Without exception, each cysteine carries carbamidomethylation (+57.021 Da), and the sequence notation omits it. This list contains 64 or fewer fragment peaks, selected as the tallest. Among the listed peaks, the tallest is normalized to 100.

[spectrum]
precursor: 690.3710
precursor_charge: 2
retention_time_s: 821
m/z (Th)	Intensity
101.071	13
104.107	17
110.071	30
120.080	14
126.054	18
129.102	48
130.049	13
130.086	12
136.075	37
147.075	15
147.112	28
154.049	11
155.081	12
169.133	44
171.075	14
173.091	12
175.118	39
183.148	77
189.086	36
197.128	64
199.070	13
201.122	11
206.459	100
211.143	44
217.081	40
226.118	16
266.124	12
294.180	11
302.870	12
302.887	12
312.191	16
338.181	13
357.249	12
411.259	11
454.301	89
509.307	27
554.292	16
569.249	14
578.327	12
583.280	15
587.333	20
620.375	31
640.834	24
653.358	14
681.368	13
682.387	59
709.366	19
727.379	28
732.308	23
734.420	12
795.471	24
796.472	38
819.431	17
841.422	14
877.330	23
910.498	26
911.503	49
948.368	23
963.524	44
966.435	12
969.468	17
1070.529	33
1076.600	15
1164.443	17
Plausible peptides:
1. VPITQNP[Oxidation]CPPLK (prob. 0.90)
PTMs: oxidation on P7
Cleavages seen: 9 of 11
Order not fixed by the main ion series: P7-C8, P10-L11
Marked peaks:
| m/z | ion |
|---|---|
| 101.07 | imm(Q) |
| 129.10 | y1-H2O |
| 130.09 | y1-NH3 |
| 147.11 | y1 |
| 169.13 | a2 |
| 197.13 | b2 |
| 294.18 | int PIT-H2O |
| 312.19 | int PIT |
| 357.25 | y3 |
| 411.26 | b4 |
| 454.30 | y4 |
| 554.29 | int PITQN |
| 640.83 | y11 2+ |
| 653.36 | b6 |
| 681.37 | precursor-H2O 2+ |
| 727.38 | y6 |
| 841.42 | y7 |
| 969.47 | y8 |
| 1070.53 | y9 |

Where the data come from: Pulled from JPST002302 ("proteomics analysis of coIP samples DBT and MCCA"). The sample was prepared from Mus musculus. The sample: genotype: wild type; treatment: anti-MCCA antibody pull-down. Enzyme used for proteolysis: trypsin. Fragmentation: HCD; instrument: Q Exactive.